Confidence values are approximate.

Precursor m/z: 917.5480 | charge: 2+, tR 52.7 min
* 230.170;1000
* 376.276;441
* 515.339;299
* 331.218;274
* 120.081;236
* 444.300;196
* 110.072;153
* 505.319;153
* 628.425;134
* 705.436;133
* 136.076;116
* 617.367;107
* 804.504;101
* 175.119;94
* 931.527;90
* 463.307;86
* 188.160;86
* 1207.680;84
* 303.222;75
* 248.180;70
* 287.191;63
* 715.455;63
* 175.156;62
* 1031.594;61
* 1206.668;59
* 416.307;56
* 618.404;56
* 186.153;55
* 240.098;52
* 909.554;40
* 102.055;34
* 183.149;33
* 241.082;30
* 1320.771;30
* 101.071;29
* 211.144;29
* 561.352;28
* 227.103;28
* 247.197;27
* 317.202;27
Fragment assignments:
mz,ion
376.276,y1+
505.319,y2+
618.404,y3+
705.436,y4+
804.504,y5+
1206.668,y9+
331.218,b1+
444.300,b2+
515.339,b3+
628.425,b4+
715.455,b5+
931.527,b7+
303.222,a1+
416.307,a2+
102.055,imm. E
230.170,intact tag
1207.680,y9+ isotope
First choice: (+229.16)-TIALSSEVVSLEK(+229.16)
Conf.: very strong, 99%
Could also be: none
Molecular formula: C76[13C]8H146N16[15N]2O26
Calculated monoisotopic mass: 1833.0865 Da
Error: -2.7 ppm
Cleavages seen: 11 of 12

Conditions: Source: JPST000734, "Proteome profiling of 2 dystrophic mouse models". Material from Mus musculus was analysed. The sample: strain: C57BL/6 background; material: tibialis anterior muscle; health: mixed: healthy and Duchenne muscular dystrophy models; multiplexed genotypes: wild type, mdx, mdx52 (3 mice each); fraction: IEF fraction 55. The proteins underwent trypsin digestion. How were the spectra acquired? On Q Exactive, using HCD.